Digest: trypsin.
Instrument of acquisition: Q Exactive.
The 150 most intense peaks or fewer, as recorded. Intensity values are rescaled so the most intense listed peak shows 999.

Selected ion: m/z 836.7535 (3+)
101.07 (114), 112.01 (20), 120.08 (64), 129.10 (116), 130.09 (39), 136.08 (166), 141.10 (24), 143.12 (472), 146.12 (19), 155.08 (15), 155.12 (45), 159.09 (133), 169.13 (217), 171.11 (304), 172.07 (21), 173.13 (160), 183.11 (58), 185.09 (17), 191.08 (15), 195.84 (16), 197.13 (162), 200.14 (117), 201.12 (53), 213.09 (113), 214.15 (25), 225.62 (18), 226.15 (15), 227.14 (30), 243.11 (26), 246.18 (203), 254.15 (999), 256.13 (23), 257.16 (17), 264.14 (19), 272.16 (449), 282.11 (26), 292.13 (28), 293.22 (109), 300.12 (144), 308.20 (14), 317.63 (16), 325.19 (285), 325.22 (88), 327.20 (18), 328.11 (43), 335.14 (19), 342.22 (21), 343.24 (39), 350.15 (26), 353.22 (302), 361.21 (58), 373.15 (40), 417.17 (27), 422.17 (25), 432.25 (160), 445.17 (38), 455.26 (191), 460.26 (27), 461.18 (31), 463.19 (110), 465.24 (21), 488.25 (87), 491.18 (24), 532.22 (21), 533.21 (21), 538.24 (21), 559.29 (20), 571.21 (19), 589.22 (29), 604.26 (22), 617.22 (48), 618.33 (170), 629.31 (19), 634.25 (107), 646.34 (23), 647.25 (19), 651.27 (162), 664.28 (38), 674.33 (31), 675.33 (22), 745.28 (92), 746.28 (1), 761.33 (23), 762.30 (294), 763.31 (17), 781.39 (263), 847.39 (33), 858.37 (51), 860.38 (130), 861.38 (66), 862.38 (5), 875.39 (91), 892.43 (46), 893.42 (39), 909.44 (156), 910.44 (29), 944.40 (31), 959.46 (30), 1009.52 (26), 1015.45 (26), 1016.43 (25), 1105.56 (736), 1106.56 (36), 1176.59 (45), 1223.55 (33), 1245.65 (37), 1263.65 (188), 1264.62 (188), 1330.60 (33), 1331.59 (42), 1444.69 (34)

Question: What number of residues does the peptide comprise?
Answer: It has 23 residues.

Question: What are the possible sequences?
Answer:
1) GITVPDSYGNQISAPVQYWADVK	0.99

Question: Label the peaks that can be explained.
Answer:
immonium Q	101.07
y1-18	129.10
y1-17	130.09
immonium Y	136.08
a2	143.12
immonium W	159.09
internal-VP-28	169.13
b2	171.11
internal-GN	172.07
internal-TV-28	173.13
internal-TV-18	183.11
internal-PD-28	185.09
internal-VP	197.13
internal-TV	201.12
internal-PD	213.09
internal-NQ	243.11
y2	246.18
b3-18	254.15
internal-SAP	256.13
internal-QY-28	264.14
b3	272.16
internal-PDS-18	282.11
internal-QY	292.13
internal-PDS	300.12
internal-PVQ	325.19
internal-YGN	335.14
internal-YW	350.15
b4-18	353.22
y3	361.21
internal-WAD	373.15
internal-SYGN	422.17
y4	432.25
internal-PDSY	463.19
internal-PVQY	488.25
y5	618.33
internal-PDSYGN	634.25
internal-PVQYW	674.33
internal-PVQYW M+1	675.33
y6	781.39
y7-17	892.43
y7	909.44
y7 M+1	910.44
y9	1105.56
y9 M+1	1106.56